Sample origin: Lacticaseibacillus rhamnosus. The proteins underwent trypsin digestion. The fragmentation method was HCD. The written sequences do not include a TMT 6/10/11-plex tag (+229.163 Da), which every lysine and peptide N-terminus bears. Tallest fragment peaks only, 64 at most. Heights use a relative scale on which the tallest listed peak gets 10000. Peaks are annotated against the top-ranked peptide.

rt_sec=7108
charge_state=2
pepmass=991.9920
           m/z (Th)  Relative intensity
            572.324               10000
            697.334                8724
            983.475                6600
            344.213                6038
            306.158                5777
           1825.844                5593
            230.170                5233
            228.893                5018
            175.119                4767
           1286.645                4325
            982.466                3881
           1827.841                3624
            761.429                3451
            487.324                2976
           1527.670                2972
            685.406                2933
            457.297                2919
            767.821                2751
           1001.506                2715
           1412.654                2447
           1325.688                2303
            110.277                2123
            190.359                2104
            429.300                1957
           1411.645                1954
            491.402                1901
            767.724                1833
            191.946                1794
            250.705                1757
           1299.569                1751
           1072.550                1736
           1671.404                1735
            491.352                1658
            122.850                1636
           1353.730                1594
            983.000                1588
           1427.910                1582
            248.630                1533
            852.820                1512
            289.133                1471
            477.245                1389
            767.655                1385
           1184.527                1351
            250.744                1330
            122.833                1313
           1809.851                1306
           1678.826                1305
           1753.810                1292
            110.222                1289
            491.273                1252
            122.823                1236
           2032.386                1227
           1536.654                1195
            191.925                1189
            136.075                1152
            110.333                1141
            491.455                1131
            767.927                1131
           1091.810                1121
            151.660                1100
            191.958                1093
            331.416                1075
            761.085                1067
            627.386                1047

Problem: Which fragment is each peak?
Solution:
136.075 → imm Y
175.119 → y1
230.170 → whole tag
289.133 → y2-NH3
306.158 → y2
344.213 → b1
429.300 → a2
457.297 → b2
572.324 → b3
685.406 → b4
697.334 → y5
982.466 → y8
983.475 → precursor-NH3 2+
1001.506 → b7
1072.550 → b8
1184.527 → y10
1286.645 → b10
1411.645 → y12
1412.654 → y12 iso1

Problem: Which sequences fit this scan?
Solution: NIDINSDAVDVYEMR (0.99)

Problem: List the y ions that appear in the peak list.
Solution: y1, y2, y5, y8, y10 and y12.